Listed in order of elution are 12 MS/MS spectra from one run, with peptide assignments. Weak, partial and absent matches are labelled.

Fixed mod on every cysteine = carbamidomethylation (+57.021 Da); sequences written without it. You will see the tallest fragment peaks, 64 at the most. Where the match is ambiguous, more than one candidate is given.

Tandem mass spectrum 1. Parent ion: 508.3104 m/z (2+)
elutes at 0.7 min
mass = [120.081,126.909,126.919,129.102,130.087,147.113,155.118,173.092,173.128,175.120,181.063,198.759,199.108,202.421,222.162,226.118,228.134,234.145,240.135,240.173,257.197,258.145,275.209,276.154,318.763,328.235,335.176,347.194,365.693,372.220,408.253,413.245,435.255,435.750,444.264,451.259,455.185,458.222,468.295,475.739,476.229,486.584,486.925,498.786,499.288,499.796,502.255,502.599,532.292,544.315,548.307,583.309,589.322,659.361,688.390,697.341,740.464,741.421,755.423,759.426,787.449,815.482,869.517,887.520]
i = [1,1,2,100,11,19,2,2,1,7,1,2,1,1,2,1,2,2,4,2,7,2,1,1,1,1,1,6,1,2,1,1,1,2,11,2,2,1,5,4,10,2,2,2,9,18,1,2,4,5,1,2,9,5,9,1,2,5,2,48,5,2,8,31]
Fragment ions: {"129.102": "y1-H2O", "130.087": "y1-NH3", "147.113": "y1", "240.173": "b2-NH3", "257.197": "b2", "258.145": "y2-H2O", "276.154": "y2", "328.235": "b3", "347.194": "y3", "435.255": "b8^2+", "435.750": "y8-NH3^2+", "444.264": "y8^2+", "458.222": "y4-H2O", "476.229": "y4", "499.796": "parent-NH3^2+", "589.322": "y5", "688.390": "y6", "740.464": "b7", "741.421": "y7-H2O", "759.426": "y7", "869.517": "b8", "887.520": "y8"}
Candidate peptides:
1. KKAVIEAEK 0.99

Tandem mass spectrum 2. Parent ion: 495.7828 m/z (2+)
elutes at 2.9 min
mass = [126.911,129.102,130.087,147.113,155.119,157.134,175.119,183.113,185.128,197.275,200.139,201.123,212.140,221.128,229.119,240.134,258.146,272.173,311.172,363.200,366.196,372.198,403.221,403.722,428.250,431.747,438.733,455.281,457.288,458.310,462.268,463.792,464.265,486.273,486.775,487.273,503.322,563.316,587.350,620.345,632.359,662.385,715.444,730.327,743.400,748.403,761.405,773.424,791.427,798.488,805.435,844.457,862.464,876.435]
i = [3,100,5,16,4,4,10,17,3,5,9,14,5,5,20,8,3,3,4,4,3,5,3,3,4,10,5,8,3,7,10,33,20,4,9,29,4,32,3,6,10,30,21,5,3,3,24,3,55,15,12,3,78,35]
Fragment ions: {"175.119": "y1", "183.113": "b2-NH3", "200.139": "b2", "201.123": "internal VT", "229.119": "internal EV", "311.172": "b3-H2O", "363.200": "y3", "428.250": "b4", "462.268": "y4", "486.775": "parent-H2O^2+", "487.273": "parent-NH3^2+", "563.316": "y5", "662.385": "y6", "773.424": "y7-H2O", "791.427": "y7", "844.457": "y8-H2O", "862.464": "y8"}
Candidate peptides:
1. KAEVTVTSR 0.99

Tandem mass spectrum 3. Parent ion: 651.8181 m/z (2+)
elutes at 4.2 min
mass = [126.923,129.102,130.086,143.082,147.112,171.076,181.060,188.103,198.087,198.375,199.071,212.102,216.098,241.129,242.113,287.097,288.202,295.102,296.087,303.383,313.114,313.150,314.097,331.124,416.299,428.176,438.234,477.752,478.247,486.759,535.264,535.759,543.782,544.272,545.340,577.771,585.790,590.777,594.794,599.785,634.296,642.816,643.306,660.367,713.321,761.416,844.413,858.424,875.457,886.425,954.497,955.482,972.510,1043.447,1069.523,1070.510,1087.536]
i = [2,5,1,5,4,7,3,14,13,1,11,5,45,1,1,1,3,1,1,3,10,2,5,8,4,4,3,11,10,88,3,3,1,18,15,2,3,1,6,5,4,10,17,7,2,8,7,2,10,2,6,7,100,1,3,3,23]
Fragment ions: {"129.102": "y1-H2O", "130.086": "y1-NH3", "147.112": "y1", "188.103": "a2", "198.087": "b2-H2O", "199.071": "b2-NH3", "212.102": "internal PN", "216.098": "b2", "313.114": "b3-H2O", "313.150": "internal PNT", "314.097": "b3-NH3", "331.124": "b3", "416.299": "y3", "428.176": "b4", "438.234": "y7^2+", "477.752": "y8-H2O^2+", "478.247": "y8-NH3^2+", "486.759": "y8^2+", "535.264": "y9-H2O^2+", "535.759": "y9-NH3^2+", "544.272": "y9^2+", "545.340": "y4", "585.790": "y10-H2O^2+", "594.794": "y10^2+", "642.816": "parent-H2O^2+", "643.306": "parent-NH3^2+", "660.367": "y5", "713.321": "internal PNTDER", "761.416": "y6", "858.424": "y7-NH3", "875.457": "y7", "954.497": "y8-H2O", "955.482": "y8-NH3", "972.510": "y8", "1043.447": "b9", "1069.523": "y9-H2O", "1070.510": "y9-NH3", "1087.536": "y9"}
Candidate peptides:
1. NTDPNTDERLK 0.99

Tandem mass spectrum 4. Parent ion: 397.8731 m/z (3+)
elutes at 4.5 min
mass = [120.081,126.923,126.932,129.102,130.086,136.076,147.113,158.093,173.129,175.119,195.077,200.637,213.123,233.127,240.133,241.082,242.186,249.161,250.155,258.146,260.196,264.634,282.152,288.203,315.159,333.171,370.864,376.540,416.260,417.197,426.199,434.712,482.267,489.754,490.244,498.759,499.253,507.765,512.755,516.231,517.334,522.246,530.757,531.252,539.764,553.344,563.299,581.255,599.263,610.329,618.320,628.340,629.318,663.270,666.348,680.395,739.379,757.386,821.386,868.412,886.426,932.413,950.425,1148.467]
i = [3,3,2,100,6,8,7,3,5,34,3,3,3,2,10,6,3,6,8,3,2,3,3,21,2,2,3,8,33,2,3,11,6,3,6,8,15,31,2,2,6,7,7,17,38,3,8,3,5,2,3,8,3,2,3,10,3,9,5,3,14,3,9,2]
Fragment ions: {"158.093": "y1-NH3", "175.119": "y1", "242.186": "b2", "250.155": "y4-CH4SO^2+", "282.152": "y4^2+", "288.203": "y2", "315.159": "b5^2+", "376.540": "parent-CH4SO^3+", "416.260": "y3", "482.267": "b4-H2O", "507.765": "y8-CH4SO^2+", "516.231": "internal KEEE", "530.757": "y8-H2O^2+", "531.252": "y8-NH3^2+", "539.764": "y8^2+", "563.299": "y4", "628.340": "y5-CH4SO", "629.318": "b5", "757.386": "y6-CH4SO", "821.386": "y6", "886.426": "y7-CH4SO", "932.413": "y7-H2O", "950.425": "y7"}
Candidate peptides:
1. IKEEEM[+15.9949]QIR 0.99

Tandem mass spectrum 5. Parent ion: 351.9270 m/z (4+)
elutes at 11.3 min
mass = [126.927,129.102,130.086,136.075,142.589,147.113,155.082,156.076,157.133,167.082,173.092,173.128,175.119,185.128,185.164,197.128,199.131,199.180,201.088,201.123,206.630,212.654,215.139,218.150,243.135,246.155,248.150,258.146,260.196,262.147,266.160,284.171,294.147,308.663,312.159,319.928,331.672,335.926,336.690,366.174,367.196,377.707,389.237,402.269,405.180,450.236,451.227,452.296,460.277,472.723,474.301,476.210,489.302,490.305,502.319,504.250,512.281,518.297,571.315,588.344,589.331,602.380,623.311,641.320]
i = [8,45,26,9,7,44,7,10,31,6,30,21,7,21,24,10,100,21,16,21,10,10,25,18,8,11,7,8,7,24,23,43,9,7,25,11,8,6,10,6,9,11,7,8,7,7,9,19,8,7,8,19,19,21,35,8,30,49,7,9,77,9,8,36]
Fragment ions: {"129.102": "y1-H2O", "130.086": "y1-NH3", "142.589": "y2^2+", "147.113": "y1", "199.131": "y3^2+", "266.160": "y2-H2O", "284.171": "y2", "312.159": "y5-H2O^2+", "335.926": "parent-CH4SO^4+", "366.174": "internal DLH", "377.707": "y6^2+", "405.180": "b3", "451.227": "y7^2+", "504.250": "b4", "512.281": "y4", "623.311": "y5-H2O", "641.320": "y5"}
Candidate peptides:
1. M[+15.9949]KEVM[+15.9949]LEDLHK 0.99

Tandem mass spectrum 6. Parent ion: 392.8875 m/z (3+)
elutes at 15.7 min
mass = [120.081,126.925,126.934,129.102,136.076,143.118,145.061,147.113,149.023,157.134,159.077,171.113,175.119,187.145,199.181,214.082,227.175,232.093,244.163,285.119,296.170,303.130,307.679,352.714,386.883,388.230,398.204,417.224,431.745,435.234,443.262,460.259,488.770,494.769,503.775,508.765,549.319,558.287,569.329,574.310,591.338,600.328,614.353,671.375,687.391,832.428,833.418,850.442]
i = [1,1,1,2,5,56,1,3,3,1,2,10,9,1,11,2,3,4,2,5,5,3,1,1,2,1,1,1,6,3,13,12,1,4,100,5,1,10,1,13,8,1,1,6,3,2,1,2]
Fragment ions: {"136.076": "Imm-Y", "143.118": "a2", "145.061": "internal SG", "159.077": "internal SA", "171.113": "b2", "175.119": "y1", "214.082": "internal SGS-H2O", "232.093": "internal SGS", "296.170": "y4^2+", "303.130": "internal SGSA", "352.714": "y5^2+", "386.883": "parent-H2O^3+", "388.230": "y6^2+", "417.224": "internal PYR", "431.745": "y7^2+", "460.259": "y8^2+", "494.769": "y9-H2O^2+", "503.775": "y9^2+", "574.310": "y4-NH3", "591.338": "y4", "687.391": "y5-NH3"}
Candidate peptides:
1. GISGSALPYRR 0.99

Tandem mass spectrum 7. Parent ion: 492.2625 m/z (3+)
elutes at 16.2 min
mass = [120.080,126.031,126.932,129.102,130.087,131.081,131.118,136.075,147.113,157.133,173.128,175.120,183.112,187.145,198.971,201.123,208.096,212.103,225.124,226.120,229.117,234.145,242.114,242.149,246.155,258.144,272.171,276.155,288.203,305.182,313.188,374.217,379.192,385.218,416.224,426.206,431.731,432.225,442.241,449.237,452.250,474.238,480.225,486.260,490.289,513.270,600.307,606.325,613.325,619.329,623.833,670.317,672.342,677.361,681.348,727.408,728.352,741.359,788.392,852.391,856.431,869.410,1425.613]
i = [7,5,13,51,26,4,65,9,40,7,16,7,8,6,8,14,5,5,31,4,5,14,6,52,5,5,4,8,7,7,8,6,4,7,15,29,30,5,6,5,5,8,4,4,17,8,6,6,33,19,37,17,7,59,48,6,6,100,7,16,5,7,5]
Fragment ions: {"129.102": "y1-H2O", "130.087": "y1-NH3", "147.113": "y1", "201.123": "a2", "229.117": "b2", "258.144": "y2-H2O", "276.155": "y2", "374.217": "y6^2+", "385.218": "internal DLR", "416.224": "y10^3+", "431.731": "y7^2+", "486.260": "parent-H2O^3+", "490.289": "y4", "600.307": "b10^2+", "613.325": "b5", "619.329": "y5", "623.833": "y10^2+", "672.342": "y11-H2O^2+", "681.348": "y11^2+", "728.352": "b6"}
Candidate peptides:
1. LDLRDDKETLEK 0.70
2. LDLRDDKETIEK 0.30
These differ only by I and L, which have the same mass.
Probably co-isolated: LQAAM[+15.9949]FASK, 2+, precursor 491.75. Ions: y2 234.145, b2 242.149, y3 305.182, b3 313.188, y4 452.250, y6 670.317, y7 741.359

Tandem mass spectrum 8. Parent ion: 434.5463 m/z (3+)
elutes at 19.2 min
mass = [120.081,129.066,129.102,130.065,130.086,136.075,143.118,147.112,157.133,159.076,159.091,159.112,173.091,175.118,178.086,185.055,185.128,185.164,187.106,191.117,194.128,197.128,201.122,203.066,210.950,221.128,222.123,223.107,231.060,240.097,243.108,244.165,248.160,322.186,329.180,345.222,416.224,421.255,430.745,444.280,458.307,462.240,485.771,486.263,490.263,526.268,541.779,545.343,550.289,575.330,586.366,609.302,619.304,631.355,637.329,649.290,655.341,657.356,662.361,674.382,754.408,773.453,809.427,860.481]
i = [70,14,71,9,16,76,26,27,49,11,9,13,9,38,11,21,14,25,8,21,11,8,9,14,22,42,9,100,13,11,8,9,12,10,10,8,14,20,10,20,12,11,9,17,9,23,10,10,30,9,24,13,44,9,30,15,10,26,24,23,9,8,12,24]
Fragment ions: {"120.081": "Imm-F", "129.102": "y1-H2O", "130.086": "y1-NH3", "136.075": "Imm-Y", "147.112": "y1", "159.091": "Imm-W", "223.107": "a2", "243.108": "internal GAN", "462.240": "y7^2+", "526.268": "y9^2+", "575.330": "y4", "662.361": "y5", "809.427": "y6"}
Candidate peptides:
1. SYGANFSWNKK 0.99

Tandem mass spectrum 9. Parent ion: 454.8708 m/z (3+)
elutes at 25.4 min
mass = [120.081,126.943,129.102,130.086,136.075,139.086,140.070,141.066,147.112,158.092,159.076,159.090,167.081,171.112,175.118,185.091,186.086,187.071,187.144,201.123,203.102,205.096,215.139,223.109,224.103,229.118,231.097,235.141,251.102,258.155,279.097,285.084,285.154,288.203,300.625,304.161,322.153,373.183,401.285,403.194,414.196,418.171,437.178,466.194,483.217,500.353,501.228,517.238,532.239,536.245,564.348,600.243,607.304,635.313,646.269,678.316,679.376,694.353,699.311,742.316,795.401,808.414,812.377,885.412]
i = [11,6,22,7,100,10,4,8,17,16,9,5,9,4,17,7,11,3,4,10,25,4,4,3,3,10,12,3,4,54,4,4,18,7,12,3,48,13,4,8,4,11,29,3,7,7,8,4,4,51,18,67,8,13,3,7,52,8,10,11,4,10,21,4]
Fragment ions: {"136.075": "Imm-Y", "158.092": "a2", "175.118": "y1", "186.086": "b2", "258.155": "y2-CH4SO", "285.154": "b3", "300.625": "y4^2+", "322.153": "y2", "373.183": "y3-CH4SO", "414.196": "b4", "437.178": "y3", "483.217": "b5-H2O", "501.228": "b5", "536.245": "y4-CH4SO", "600.243": "y4", "635.313": "y5-CH4SO", "699.311": "y5", "885.412": "y7-CH4SO"}
Candidate peptides:
1. NAVESYVYDM[+15.9949]R 0.99

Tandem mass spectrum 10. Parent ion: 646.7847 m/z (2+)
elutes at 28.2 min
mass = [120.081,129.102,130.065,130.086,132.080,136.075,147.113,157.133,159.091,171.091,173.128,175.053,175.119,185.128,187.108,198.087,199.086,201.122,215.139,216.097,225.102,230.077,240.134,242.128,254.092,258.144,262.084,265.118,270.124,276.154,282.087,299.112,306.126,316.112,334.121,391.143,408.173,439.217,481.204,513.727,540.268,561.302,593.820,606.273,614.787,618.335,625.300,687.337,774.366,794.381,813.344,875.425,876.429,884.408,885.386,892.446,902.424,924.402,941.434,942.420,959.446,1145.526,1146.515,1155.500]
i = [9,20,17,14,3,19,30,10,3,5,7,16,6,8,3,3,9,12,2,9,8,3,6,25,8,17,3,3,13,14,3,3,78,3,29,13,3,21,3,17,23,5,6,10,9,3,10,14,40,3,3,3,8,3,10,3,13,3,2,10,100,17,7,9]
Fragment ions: {"120.081": "Imm-F", "129.102": "y1-H2O", "130.086": "y1-NH3", "136.075": "Imm-Y", "147.113": "y1", "159.091": "Imm-W", "198.087": "internal QS-H2O", "216.097": "internal QS", "258.144": "y2-H2O", "265.118": "internal TY", "270.124": "b2-CH4SO", "276.154": "y2", "306.126": "a2", "316.112": "b2-H2O", "334.121": "b2", "391.143": "b3", "439.217": "y3", "540.268": "y4", "614.787": "parent-CH4SO^2+", "687.337": "y5", "774.366": "y6", "884.408": "y7-H2O", "902.424": "y7", "941.434": "y8-H2O", "942.420": "y8-NH3", "959.446": "y8", "1145.526": "y9"}
Candidate peptides:
1. M[+15.9949]WGQSFTYEK 0.99

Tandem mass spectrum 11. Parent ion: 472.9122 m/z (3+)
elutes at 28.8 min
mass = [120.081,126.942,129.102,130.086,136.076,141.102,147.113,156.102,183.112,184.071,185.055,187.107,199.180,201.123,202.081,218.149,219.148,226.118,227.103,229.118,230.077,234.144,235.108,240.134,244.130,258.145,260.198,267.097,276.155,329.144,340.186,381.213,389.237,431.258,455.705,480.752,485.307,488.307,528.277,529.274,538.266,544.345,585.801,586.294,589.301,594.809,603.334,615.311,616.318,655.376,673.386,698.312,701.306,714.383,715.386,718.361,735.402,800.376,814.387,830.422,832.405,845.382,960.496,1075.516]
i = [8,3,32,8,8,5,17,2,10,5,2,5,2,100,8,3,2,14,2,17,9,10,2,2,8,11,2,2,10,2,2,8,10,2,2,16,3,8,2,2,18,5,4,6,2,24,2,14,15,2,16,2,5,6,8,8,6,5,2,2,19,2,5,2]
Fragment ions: {"129.102": "y1-H2O", "130.086": "y1-NH3", "147.113": "y1", "201.123": "a2", "229.118": "b2", "244.130": "internal DK", "258.145": "y2-H2O", "276.155": "y2", "389.237": "y3", "480.752": "y8^2+", "488.307": "y4", "538.266": "y9^2+", "585.801": "y10-H2O^2+", "586.294": "y10-NH3^2+", "594.809": "y10^2+", "603.334": "y5", "718.361": "y6", "814.387": "b7", "832.405": "y7", "960.496": "y8", "1075.516": "y9"}
Candidate peptides:
1. DLLDKNDDVIEK 0.99
Probably co-isolated: NDVSFFSK, 2+, precursor 472.23. Ions: b2 230.077, y2 234.144, b3 329.144, y3 381.213, y4 528.277, y5 615.311, y6 714.383

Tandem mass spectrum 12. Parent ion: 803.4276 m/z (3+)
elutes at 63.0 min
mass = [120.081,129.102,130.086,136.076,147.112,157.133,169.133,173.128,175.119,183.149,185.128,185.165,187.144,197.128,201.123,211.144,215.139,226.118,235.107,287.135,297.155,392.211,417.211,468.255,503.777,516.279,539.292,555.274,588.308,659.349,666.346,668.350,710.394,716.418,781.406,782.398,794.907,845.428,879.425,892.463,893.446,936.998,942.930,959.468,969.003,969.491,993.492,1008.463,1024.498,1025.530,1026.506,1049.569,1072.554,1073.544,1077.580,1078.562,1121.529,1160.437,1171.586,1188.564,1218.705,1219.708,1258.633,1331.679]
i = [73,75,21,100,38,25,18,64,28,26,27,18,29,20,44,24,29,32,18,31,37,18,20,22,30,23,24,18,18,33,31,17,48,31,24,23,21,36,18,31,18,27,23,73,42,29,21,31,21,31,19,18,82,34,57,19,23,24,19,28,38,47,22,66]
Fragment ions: {"120.081": "Imm-F", "129.102": "a2", "130.086": "y1-NH3", "147.112": "y1", "201.123": "y2-NH3", "297.155": "internal PQA", "468.255": "b9^2+", "503.777": "b10^2+", "539.292": "b11^2+", "666.346": "y11^2+", "710.394": "b7", "879.425": "y7", "1008.463": "y8", "1077.580": "b11", "1331.679": "y11"}
Candidate peptides:
1. VGRPSNVPQAAPLIEQFEQEAK 0.90

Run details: Biological source: Stylophora pistillata. The study asks how two pocilloporid corals, Stylophora pistillata and Pocillopora damicornis, adjust their proteomes to ocean acidification. Colonies were kept for about two months in seawater at control (~480 ppm), moderate (~940 ppm) or high (~2800 ppm) pCO2, and whole-body tissue was analysed by label-free quantitative proteomics with three or more replicates per species and treatment. Experimental condition: material: whole body tissue; treatment: seawater pCO2 ~940 ppm; time: 62 days; medium: seawater at 28 C; method: Q Exactive HF, label-free. Peptides were produced with trypsin as the protease. Fragmentation type: HCD.